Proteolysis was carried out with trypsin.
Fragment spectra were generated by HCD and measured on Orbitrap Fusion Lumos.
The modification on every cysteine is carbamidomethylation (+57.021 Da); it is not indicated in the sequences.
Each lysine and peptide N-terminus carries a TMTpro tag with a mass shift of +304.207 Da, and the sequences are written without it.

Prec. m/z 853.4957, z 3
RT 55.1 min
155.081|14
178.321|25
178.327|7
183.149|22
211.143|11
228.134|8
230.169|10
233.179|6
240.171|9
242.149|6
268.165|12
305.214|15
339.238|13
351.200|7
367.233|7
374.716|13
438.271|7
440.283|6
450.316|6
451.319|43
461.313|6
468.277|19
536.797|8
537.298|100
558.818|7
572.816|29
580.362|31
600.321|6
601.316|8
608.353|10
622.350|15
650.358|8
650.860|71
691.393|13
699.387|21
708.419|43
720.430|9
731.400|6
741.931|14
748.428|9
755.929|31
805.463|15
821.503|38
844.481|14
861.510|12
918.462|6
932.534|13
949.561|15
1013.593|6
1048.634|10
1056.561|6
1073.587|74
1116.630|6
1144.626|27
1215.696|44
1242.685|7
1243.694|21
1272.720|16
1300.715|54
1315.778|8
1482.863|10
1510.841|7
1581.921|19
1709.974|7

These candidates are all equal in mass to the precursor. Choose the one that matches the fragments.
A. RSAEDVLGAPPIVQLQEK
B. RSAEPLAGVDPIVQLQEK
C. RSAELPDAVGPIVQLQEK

Best fit: C

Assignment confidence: secure
Fragment assignments:
ion	m/z
internal-GP	155.081
internal-LP-CO	183.149
internal-LP	211.143
internal-VQ	228.134
internal-QL	242.149
internal-GPI	268.165
cleaved tag	305.214
internal-VGPI	367.233
b4^2	374.716
internal-PIVQ	438.271
y1	451.319
b1	461.313
b7^2	537.298
b8^2	572.816
y2	580.362
b9^2	622.350
b10^2	650.860
y3-NH3	691.393
b11^2	699.387
y3	708.419
a4	720.430
b4-NH3	731.400
b4	748.428
b12^2	755.929
b13^2	805.463
y4	821.503
b5-NH3	844.481
b5	861.510
y5-NH3	932.534
y5	949.561
y6	1048.634
b7-NH3	1056.561
b7	1073.587
a8	1116.630
b8	1144.626
a9	1215.696
b9	1243.694
a10	1272.720
b10	1300.715
y9	1315.778
a12	1482.863
b12	1510.841